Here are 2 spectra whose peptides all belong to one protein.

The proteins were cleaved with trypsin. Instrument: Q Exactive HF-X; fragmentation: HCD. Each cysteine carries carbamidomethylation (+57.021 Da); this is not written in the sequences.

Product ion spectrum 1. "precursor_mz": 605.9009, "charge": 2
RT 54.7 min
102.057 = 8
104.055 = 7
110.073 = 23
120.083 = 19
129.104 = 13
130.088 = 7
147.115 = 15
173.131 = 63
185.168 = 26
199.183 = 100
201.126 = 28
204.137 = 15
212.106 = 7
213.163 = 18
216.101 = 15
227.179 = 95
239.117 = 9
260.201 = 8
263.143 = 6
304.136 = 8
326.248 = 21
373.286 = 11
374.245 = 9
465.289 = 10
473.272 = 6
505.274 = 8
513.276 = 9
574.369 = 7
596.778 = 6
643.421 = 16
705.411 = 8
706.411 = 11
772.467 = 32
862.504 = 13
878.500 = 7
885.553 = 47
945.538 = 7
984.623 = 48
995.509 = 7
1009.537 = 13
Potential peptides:
1) LLVLENGVIIK	99%
Ion assignments:
ion	m/z
Imm-E	102.06
y1-H2O	129.10
y1-NH3	130.09
y1	147.12
internal LV-CO	185.17
a2	199.18
internal LV	213.16
b2	227.18
y2	260.20
b3	326.25
y3	373.29
y6	643.42
y7	772.47
y8	885.55
y9	984.62

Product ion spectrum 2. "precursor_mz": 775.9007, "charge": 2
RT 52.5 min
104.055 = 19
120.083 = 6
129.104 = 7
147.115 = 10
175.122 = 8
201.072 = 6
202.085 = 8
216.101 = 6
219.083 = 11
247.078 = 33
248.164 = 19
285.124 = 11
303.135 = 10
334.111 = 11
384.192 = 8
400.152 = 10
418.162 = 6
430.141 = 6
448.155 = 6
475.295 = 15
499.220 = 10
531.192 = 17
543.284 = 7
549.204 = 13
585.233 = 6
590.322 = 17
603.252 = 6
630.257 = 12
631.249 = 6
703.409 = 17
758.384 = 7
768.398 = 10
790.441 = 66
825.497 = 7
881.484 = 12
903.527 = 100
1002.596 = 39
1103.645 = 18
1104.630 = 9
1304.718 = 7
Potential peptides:
1) MDSNTVLSLDNITK	99%
Ion assignments:
ion	m/z
Imm-M	104.06
y1-H2O	129.10
y1	147.12
internal SN	202.09
internal NT	216.10
a2	219.08
b2	247.08
y2	248.16
internal SNT-H2O	285.12
internal SNT	303.14
b3	334.11
internal DSNT	418.16
b4-H2O	430.14
b4	448.16
y4	475.30
b5-H2O	531.19
b5	549.20
y5	590.32
b6-H2O	630.26
b6-NH3	631.25
y6	703.41
y7	790.44
y8	903.53
y9	1002.60
y10	1103.65
y12	1304.72

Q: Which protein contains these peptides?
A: ABC transporter ATP-binding protein (yhcH, A0A1D2JW17, Brochothrix thermosphacta).

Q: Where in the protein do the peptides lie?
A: MDSNTVLSLDNITK (1-14), LLVLENGVIIK (206-216).

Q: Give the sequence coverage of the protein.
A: They cover 25 of 305 residues (8%).